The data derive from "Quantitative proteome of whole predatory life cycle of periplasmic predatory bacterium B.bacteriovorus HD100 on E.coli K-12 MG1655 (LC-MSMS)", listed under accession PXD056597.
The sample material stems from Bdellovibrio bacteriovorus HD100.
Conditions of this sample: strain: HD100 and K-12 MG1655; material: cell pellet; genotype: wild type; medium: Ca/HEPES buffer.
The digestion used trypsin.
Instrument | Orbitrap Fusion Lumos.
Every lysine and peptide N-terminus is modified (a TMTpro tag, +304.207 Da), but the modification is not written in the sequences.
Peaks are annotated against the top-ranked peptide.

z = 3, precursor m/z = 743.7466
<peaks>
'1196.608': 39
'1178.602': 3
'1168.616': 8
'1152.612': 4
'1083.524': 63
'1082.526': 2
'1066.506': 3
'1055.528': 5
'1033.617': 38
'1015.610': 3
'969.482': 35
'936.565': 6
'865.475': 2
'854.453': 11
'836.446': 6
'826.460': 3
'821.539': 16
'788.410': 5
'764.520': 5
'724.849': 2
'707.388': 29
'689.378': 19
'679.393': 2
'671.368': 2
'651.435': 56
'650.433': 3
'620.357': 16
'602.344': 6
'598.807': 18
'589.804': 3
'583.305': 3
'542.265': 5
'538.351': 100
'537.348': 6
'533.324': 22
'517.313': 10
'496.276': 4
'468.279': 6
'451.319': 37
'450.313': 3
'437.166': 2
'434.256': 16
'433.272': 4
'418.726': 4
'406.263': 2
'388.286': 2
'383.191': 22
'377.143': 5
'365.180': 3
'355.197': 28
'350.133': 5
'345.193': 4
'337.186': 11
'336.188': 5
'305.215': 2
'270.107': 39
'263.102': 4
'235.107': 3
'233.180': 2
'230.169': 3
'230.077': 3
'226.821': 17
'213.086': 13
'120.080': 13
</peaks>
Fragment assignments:
* 451.32 = y1+
* 538.35 = y2+
* 651.44 = y3+
* 764.52 = y4+
* 821.54 = y5+
* 936.57 = y6+
* 1033.62 = y7+
* 517.31 = y7++
* 434.26 = b1+
* 533.32 = b2+
* 620.36 = b3+
* 707.39 = b4+
* 854.45 = b5+
* 969.48 = b6+
* 1083.52 = b7+
* 1196.61 = b8+
* 1015.61 = y7-H2O+
* 602.34 = b3-H2O+
* 689.38 = b4-H2O+
* 836.45 = b5-H2O+
* 1066.51 = b7-NH3+
* 1178.60 = b8-H2O+
* 406.26 = a1+
* 679.39 = a4+
* 826.46 = a5+
* 1055.53 = a7+
* 1168.62 = a8+
* 213.09 = int(PD)
* 230.08 = int(DN)
* 235.11 = int(SF)
* 263.10 = int(FD)
* 270.11 = int(PDG)
* 350.13 = int(SFD)
* 377.14 = int(FDN)
* 383.19 = int(LPDG)
* 437.17 = int(SSFD)
* 496.28 = int(PDGLI)
* 583.31 = int(PDGLIS)
* 120.08 = imm. F
* 305.22 = intact tag
Sequences that fit: {"EVSSFDNLPDGLISK": "99%"}
Mods: only the fixed ones; Elemental formula: C87[13C]14H163N19[15N]4O32; Calculated monoisotopic mass: 2228.2186 Da; Backbone bonds with an ion: 14 of 14; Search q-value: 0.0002; Protein match: Transcriptional regulator, AraC family (araC, Q6MPN7); Protein positions: 79-93; Precursor neutral mass: 2228.218 Da